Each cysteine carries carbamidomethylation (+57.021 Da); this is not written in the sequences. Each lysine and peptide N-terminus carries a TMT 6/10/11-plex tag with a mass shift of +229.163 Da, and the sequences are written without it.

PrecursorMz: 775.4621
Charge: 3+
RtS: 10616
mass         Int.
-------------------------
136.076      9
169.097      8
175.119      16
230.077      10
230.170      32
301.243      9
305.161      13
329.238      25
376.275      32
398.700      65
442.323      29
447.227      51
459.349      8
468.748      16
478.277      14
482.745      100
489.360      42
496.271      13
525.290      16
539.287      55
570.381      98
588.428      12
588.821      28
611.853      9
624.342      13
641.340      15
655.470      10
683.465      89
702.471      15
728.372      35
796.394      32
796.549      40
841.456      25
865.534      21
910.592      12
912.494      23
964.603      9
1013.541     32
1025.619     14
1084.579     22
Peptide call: EHWNPAIVALVYNVLK 0.90
Mods: only the fixed ones
Elemental formula: C105[13C]8H176N24[15N]2O26
Calculated mass: 2323.3458 Da
Share of listed intensity explained: 48%
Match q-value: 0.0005
Taxon: Homo sapiens
Measured neutral mass: 2323.364 Da
Interpreted peaks: 376.275 -> y1, 489.360 -> y2, 588.428 -> y3, 702.471 -> y4, 865.534 -> y5, 964.603 -> y6, 496.271 -> b2, 796.394 -> b4, 398.700 -> b4²⁺, 447.227 -> b5²⁺, 482.745 -> b6²⁺, 539.287 -> b7²⁺, 588.821 -> b8²⁺, 624.342 -> b9²⁺, 169.097 -> internal-PA, 136.076 -> Imm-Y, 230.170 -> tag ion

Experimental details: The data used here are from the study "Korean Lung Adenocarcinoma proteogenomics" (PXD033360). The sample was obtained from Homo sapiens. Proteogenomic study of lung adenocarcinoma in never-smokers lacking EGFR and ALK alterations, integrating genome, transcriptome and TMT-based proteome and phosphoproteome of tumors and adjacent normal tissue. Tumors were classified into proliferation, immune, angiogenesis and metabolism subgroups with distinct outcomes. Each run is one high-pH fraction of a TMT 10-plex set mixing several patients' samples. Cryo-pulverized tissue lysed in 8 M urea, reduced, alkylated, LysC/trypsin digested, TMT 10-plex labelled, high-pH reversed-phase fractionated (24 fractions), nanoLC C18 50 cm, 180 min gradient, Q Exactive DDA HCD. enzyme=trypsin. How were the spectra acquired? On Q Exactive, using HCD.